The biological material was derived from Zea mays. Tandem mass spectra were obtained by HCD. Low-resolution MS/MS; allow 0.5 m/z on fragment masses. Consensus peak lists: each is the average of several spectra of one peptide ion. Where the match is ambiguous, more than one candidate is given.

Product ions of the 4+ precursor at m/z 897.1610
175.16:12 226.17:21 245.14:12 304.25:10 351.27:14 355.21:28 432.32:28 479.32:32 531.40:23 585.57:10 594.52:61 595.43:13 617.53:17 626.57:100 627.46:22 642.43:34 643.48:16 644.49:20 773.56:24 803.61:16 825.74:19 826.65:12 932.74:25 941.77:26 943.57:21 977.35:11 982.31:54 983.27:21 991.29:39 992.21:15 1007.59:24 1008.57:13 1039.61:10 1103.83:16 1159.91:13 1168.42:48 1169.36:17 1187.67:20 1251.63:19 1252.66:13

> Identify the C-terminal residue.
It is arginine (R).

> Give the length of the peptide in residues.
A total of 31 residues.

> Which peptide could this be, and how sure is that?
NVHQYPSQDSELATSHSVPQEPM(ox)SM(ox)ELVQER (very high, 99%)

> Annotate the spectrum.
175.16 [y1] | 304.25 [y2] | 432.32 [y3] | 531.40 [y4] | 644.49 [y5] | 773.56 [y6] | 1007.59 [y8] | 1251.63 [y10] | 626.57 [y10^2] | 803.61 [y13^2] | 351.27 [b3] | 479.32 [b4] | 642.43 [b5] | 941.77 [b17^2] | 991.29 [b18^2] | 1039.61 [b19^2] | 1103.83 [b20^2] | 1168.42 [b21^2] | 932.74 [b17-H2O^2 or b25-H2O^3] | 982.31 [y26^3 or b18-H2O^2] | 1252.66 [y10 iso1]